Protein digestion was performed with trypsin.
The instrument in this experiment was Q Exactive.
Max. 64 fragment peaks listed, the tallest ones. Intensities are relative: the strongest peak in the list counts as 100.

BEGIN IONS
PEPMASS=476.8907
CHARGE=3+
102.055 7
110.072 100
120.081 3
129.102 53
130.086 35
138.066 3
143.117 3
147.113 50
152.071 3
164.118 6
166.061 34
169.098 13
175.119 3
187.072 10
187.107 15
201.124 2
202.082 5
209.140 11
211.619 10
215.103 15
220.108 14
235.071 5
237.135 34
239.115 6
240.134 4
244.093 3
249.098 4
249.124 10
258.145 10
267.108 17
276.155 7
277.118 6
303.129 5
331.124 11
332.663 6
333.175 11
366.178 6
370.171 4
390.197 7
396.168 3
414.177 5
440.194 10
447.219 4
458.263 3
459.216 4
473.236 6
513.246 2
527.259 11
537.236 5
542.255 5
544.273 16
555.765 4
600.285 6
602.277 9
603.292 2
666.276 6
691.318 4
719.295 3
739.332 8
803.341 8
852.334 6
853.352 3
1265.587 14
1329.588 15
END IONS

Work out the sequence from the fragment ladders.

The precursor at m/z 476.8907, charge 3+, has a neutral mass of 1427.650 Da.

y ions read from the C-terminal end; the starting point is water plus a proton (19.018):
y1 147.113: +128.095 = K
y2 276.155: +129.042 = E
y3 390.197: +114.042 = N
y4 537.236: +147.039 = M(+15.99)
y5 666.276: +129.040 = E
y6 803.341: +137.065 = H
y ion 1329.588: +526.247 = a gap, not read here
Subtracting the last y ion from MH+: 99.07 = V

b-ion series, N-terminus onward, starting at 1.007 (a proton):
b2 237.135: +236.128 = possibly H + V
b3 366.178: +129.043 = E
b4 513.246: +147.068 = F

Between the cleavages of b 237.135 and y 1329.588, by the precursor mass: 137.06 = H
Between the cleavages of b 513.246 and y 803.341, by the precursor mass: 113.08 = L/I

Sequence matched: VHEFLHEM(+15.99)NEK (theoretical mass 1427.650 Da). The ladders do not distinguish L from I.

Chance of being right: 0.99
Fragment matches: 102.055 imm E, 110.072 imm H, 120.081 imm F, 129.102 y_1-18, 130.086 y_1-17, 147.113 y_1, 209.140 a_2, 237.135 b_2, 239.115 internal-HE-28, 244.093 internal-NE, 249.098 internal-HE-18, 249.124 internal-EF-28, 258.145 y_2-18, 267.108 internal-HE, 276.155 y_2, 277.118 internal-EF, 366.178 b_3, 390.197 y_3, 396.168 internal-HEF-18, 414.177 internal-HEF, 473.236 y_4-64, 513.246 b_4, 527.259 internal-HEFL, 537.236 y_4, 602.277 y_5-64, 666.276 y_5, 803.341 y_6, 1265.587 y_10-64, 1329.588 y_10